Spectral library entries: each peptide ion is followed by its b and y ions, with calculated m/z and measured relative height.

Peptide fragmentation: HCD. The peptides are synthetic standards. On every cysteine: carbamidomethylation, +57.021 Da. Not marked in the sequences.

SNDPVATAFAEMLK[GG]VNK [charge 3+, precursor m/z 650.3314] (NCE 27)
147.113 10 y1+
202.082 62 b2+
261.156 17 y2+
317.109 65 b3+
358.227 4 y5++
360.224 20 y3+
414.162 5 b4+
423.747 3 y6++
513.230 4 b5+
523.787 5 y8++
597.321 3 y9++
602.362 31 y4+
632.840 5 y10++
683.363 9 y11++
685.315 4 b7+
715.446 25 y5+
718.882 20 y12++
756.352 10 b8+
768.416 16 y13++
816.943 100 y14++
846.487 22 y6+
874.456 27 y15++
903.421 8 b9+
974.458 4 b10+
975.529 30 y7+
1046.566 29 y8+
1103.500 3 b11+
1193.635 25 y9+
1264.672 10 y10+
1365.719 13 y11+
1436.757 8 y12+

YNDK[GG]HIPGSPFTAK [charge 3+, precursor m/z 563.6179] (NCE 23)
147.113 1 y1+
218.150 1 y2+
278.114 5 b2+
282.163 2 y5++
386.672 18 b5++
393.140 4 b3+
402.716 79 y8++
443.214 62 b6++
459.258 4 y9++
491.741 3 b7++
520.251 1 b8++
648.857 9 y11++
650.351 2 y6+
706.370 18 y12++
707.372 8 y7+
763.392 15 y13++
771.870 2 b13++
772.337 27 b5+
804.425 100 y8+
885.421 33 b6+
917.509 2 y9+

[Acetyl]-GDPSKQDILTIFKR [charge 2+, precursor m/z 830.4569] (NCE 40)
175.119 100 y1+
215.066 6 b2+
303.214 15 y2+
312.119 25 b3+
399.151 4 b4+
450.282 35 y3+
563.366 20 y4+
567.338 2 y9++
631.385 8 y10++
655.305 4 b6+
664.414 39 y5+
674.901 4 y11++
723.427 10 y12++
770.332 9 b7+
777.498 55 y6+
890.582 67 y7+
1005.609 74 y8+
1133.668 75 y9+
1261.763 11 y10+
1348.795 20 y11+
1445.848 3 y12+

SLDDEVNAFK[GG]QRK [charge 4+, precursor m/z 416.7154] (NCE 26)
147.113 5 y1+
201.123 14 b2+
216.140 1 y3++
303.214 1 y2+
316.150 5 b3+
337.209 2 y4++
410.743 18 y5++
431.177 11 b4+
431.272 3 y3+
446.262 35 y6++
503.283 100 y7++
552.817 14 y8++
560.220 20 b5+
617.339 10 y9++
673.410 8 y4+
674.852 3 y10++
732.365 2 y11++
820.479 5 y5+
891.516 1 y6+